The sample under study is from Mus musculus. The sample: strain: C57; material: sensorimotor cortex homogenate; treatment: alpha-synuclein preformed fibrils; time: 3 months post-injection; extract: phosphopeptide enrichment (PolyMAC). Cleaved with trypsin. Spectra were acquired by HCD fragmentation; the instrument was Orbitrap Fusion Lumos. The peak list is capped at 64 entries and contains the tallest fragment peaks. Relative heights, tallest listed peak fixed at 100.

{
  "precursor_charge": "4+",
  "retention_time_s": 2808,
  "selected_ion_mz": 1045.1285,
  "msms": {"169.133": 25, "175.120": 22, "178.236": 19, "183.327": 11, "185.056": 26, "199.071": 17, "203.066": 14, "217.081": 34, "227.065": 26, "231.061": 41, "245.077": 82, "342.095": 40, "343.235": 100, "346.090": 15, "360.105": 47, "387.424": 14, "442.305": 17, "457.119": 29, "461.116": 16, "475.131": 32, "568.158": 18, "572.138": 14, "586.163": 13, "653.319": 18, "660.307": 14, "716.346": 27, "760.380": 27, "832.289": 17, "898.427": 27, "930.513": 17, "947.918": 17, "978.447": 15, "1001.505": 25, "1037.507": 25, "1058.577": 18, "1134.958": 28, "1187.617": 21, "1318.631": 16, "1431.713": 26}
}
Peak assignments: 342.095 = DED-H2O internal, 343.235 = y3, 346.090 = DDD internal, 360.105 = DED internal, 442.305 = y4, 461.116 = DDDD internal, 475.131 = DEDD internal, 716.346 = y12++, 832.289 = b7, 1058.577 = y9, 1134.958 = y19++, 1187.617 = y10, 1431.713 = y12
Top hit: LDEDDEDDDEDDEDDEDDDDDDFDEEETEEKVPVK, probability 60%